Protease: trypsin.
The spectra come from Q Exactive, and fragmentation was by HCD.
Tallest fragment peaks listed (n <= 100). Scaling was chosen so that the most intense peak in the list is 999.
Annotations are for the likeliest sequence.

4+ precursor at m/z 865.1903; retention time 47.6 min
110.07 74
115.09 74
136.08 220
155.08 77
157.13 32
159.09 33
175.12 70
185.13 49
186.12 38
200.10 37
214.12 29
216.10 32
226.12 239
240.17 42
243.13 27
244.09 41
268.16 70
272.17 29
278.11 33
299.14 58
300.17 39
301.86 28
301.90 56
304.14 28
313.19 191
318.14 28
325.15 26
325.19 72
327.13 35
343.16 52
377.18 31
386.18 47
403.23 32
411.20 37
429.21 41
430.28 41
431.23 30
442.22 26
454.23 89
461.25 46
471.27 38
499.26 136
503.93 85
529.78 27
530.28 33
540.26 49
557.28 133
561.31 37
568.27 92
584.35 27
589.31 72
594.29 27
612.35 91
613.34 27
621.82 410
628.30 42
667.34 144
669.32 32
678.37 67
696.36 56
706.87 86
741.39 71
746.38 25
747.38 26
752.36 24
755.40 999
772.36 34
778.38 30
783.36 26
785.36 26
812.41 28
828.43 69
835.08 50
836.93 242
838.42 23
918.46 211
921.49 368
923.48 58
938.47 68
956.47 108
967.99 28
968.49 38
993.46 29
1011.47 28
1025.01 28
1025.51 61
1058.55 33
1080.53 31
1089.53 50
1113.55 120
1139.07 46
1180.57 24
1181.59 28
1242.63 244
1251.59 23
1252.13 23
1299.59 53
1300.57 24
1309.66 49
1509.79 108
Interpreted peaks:
* 175.12 = y1 +R
* 430.28 = y4 +LAA
* 921.49 = y8
* 461.25 = y8^2
* 1058.55 = y9 +H
* 529.78 = y9^2
* 1242.63 = y11 +PS
* 621.82 = y11^2
* 678.37 = y12^2 +L
* 706.87 = y13^2 +G
* 1509.79 = y14 +P
* 755.40 = y14^2
* 503.93 = y14^3
* 836.93 = y15^2 +Y
* 918.46 = y16^2 +Y
* 967.99 = y17^2 +V
* 1025.01 = y18^2 +N
* 1089.53 = y19^2 +E
* 1139.07 = y20^2 +V
* 185.13 = b2 +IA
* 313.19 = b3 +Q
* 499.26 = b4 +W
* 612.35 = b5 +L
* 741.39 = b6 +E
* 828.43 = b7 +S
* 956.47 = b8 +Q
* 1181.59 = b10 +PQ
* 300.17 = y3-NH3
* 1080.53 = y19-H2O^2
* 938.47 = b8-H2O
* 157.13 = a2
* 471.27 = a4
* 584.35 = a5
* 155.08 = internal PG
* 186.12 = internal NV-CO
* 200.10 = internal AQ
* 214.12 = internal NV
* 216.10 = internal SQ
* 226.12 = internal QP
* 243.13 = internal LE
* 244.09 = internal EN
* 268.16 = internal PGL
* 299.14 = internal YY-CO
* 318.14 = internal YPG
* 325.15 = internal VEN-H2O
* 325.19 = internal PQV
* 327.13 = internal YY
* 343.16 = internal VEN
* 377.18 = internal NVY
* 386.18 = internal AQW
* 411.20 = internal WLE-H2O
* 429.21 = internal WLE
* 431.23 = internal YPGL
* 454.23 = internal PQVE
* 568.27 = internal PQVEN
* 589.31 = internal PGLPSH
* 667.34 = internal PQVENV
* 110.07 = imm H
* 136.08 = imm Y
* 159.09 = imm W
* 530.28 = y9^2 M+1
* 968.49 = y17^2 M+1
* 1025.51 = y18^2 M+1
Assignment: IAQWLESQPQVENVYYPGLPSHPQHELAAR
ID confidence: 99%
PTMs: none
Chemical formula: C157H233N43O46
Cleavages seen: 21 of 29
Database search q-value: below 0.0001
Precursor neutral mass: 3456.732 Da
Residues the ladder does not order: I1-A2, P9-Q10, P20-S21, P23-E26, L27-A29